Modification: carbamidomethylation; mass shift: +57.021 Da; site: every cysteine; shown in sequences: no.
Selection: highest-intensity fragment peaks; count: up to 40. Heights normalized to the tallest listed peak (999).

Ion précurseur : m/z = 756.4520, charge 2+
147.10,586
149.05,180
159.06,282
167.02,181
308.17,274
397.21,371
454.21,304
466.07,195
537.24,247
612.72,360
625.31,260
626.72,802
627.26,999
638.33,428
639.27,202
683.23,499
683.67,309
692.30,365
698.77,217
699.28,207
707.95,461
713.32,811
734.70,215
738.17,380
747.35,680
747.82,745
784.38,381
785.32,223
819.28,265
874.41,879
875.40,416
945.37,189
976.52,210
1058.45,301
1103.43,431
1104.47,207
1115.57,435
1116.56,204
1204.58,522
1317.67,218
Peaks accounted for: 147.10 (y1); 397.21 (y3); 454.21 (y4); 874.41 (y8); 1103.43 (y11); 1204.58 (y12); 1317.67 (y13); 707.95 (y14++); 308.17 (b3); 466.07 (b5); 537.24 (b6); 638.33 (b7); 945.37 (b10); 1058.45 (b11); 1115.57 (b12); 698.77 (y14-H2O++); 167.02 (a2); 747.82 (p-H2O++); 639.27 (b7 iso1); 875.40 (y8 iso1); 1104.47 (y11 iso1); 1116.56 (b12 iso1)
Proposed peptide: PPLTGATPPLIGHLK
Probability: 0.99
Molecular formula: C71H118N18O18; Calculated mass: 1510.8871 Da; Intensity explained: 52%; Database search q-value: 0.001; Neutral mass: 1510.889 Da

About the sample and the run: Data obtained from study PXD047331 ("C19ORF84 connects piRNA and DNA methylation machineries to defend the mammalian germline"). Species of origin: Mus musculus. The proteins were cleaved with trypsin. How were the spectra acquired? On Orbitrap Fusion Lumos, using HCD. Fragment tolerance: 0.5 m/z.